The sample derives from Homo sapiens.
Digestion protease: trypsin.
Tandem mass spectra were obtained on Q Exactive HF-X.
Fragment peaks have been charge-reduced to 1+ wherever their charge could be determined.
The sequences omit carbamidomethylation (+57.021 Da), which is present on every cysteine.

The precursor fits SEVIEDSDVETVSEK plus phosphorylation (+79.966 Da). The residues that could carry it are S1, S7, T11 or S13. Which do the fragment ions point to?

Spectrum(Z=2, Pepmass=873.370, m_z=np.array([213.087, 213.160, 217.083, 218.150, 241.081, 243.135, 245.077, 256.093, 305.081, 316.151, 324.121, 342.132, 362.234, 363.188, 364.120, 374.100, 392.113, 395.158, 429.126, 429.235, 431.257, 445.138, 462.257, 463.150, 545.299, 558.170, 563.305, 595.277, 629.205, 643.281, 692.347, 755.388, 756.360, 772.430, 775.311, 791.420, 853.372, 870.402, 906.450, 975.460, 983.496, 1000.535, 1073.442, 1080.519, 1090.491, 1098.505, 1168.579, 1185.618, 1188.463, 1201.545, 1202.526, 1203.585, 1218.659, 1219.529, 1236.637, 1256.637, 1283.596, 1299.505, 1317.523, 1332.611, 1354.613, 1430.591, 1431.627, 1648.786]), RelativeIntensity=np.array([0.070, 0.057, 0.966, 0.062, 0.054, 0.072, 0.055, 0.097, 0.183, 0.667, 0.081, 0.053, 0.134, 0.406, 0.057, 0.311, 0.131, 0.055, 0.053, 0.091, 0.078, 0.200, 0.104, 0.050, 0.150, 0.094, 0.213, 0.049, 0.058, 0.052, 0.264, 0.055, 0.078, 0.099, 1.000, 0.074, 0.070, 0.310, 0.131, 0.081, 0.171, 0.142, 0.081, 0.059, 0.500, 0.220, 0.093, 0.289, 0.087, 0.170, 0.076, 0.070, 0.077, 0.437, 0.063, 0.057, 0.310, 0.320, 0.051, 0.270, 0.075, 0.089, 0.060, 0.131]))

A fit to y5 at 563.305, y6 at 692.347 and y8 at 906.450 is obtained with S7 and not with T11. The modification must be on S7, not on S1, to fit b2 at 217.083, b3 at 316.151 and b4 at 429.235. y3 at 363.188, y5 at 563.305 and y6 at 692.347 can be explained by S7 but not by S13. The site turns out to be S7: SEVIEDS[Phospho]DVETVSEK.

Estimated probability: 99%
Labelled peaks:
- 213.160: internal VI
- 217.083: b2
- 243.135: internal IE
- 245.077: internal ED
- 316.151: b3
- 363.188: y3
- 429.235: b4
- 462.257: y4
- 545.299: y5-H2O
- 563.305: y5
- 692.347: y6
- 791.420: y7
- 906.450: y8
- 975.460: y9-H3PO4
- 1073.442: y9
- 1090.491: y10-H3PO4
- 1188.463: y10
- 1219.529: y11-H3PO4
- 1299.505: y11-H2O
- 1317.523: y11
- 1332.611: y12-H3PO4
- 1430.591: y12